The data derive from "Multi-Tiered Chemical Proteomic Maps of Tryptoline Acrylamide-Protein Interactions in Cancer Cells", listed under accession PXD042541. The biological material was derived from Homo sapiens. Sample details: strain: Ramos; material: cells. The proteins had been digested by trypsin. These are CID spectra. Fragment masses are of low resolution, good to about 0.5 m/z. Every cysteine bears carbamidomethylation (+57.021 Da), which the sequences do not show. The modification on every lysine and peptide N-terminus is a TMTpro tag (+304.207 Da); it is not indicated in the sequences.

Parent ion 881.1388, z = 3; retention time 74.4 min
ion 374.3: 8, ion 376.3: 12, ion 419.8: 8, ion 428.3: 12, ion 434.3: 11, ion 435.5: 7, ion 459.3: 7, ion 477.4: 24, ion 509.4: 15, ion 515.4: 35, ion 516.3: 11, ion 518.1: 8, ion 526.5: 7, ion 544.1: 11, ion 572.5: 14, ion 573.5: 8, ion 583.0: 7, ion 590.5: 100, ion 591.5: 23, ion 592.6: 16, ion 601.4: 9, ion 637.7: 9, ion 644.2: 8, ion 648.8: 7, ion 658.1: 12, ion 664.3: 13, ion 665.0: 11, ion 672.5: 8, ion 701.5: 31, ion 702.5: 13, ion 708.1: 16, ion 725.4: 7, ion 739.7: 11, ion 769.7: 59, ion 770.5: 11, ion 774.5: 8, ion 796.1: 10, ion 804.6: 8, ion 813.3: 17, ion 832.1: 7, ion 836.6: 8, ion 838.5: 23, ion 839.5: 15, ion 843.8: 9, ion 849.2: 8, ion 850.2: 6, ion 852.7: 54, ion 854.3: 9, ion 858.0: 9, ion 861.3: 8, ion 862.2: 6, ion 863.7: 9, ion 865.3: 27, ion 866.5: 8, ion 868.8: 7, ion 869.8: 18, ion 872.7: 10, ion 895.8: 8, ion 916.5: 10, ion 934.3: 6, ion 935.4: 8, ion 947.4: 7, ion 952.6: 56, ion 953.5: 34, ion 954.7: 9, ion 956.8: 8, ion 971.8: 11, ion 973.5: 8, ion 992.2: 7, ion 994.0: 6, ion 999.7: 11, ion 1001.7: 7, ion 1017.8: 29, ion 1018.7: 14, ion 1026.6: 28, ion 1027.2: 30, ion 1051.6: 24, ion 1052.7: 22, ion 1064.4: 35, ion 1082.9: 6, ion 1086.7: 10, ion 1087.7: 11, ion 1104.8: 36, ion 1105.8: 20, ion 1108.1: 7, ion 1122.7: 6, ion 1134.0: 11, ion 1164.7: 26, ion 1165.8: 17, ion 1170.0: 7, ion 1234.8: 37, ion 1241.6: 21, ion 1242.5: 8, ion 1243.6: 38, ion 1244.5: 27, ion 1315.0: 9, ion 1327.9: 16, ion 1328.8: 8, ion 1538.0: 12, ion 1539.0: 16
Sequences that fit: {"ATIPSNESPLYLVNHGESGPVR": "99%"}
Theoretical neutral mass: 2640.3832 Da
Precursor error: +4.3 ppm
Bond coverage: 14 of 21
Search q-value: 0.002
From protein: Protein transport protein Sec24D (SEC24D, O94855)
Protein positions: 341-362
Species: Homo sapiens
Measured neutral mass: 2640.395 Da
Peptide ends: one end was not made by the enzyme
Marked peaks: 376.3 [b(1)+] | 419.8 [y(8)++] | 428.3 [y(4)+] | 459.3 [b(2)-H2O+] | 477.4 [b(2)+] | 515.4 [y(5)+] | 516.3 [y(5)+ iso1] | 526.5 [y(10)++] | 572.5 [b(3)-H2O+] | 583.0 [y(11)++] | 590.5 [b(3)+] | 591.5 [b(3)+ iso1] | 664.3 [y(12)++] | 701.5 [y(7)+] | 702.5 [y(7)+ iso1] | 739.7 [b(11)++] | 769.7 [y(14)++] | 774.5 [b(5)+] | 796.1 [b(12)++] | 813.3 [y(15)++] | 836.6 [b(13)-H2O++] | 838.5 [y(8)+] | 839.5 [y(8)+ iso1] | 952.6 [y(9)+] | 953.5 [y(9)+ iso1] | 999.7 [b(16)++ or b(7)-H2O+] | 1017.8 [b(7)+ or y(19)-H2O++] | 1026.6 [y(19)++] | 1051.6 [y(10)+] | 1064.4 [b(17)++] | 1086.7 [b(8)-H2O+] | 1104.8 [b(8)+] | 1105.8 [b(8)+ iso1] | 1164.7 [y(11)+] | 1165.8 [y(11)+ iso1] | 1327.9 [y(12)+] | 1328.8 [y(12)+ iso1] | 1538.0 [y(14)+]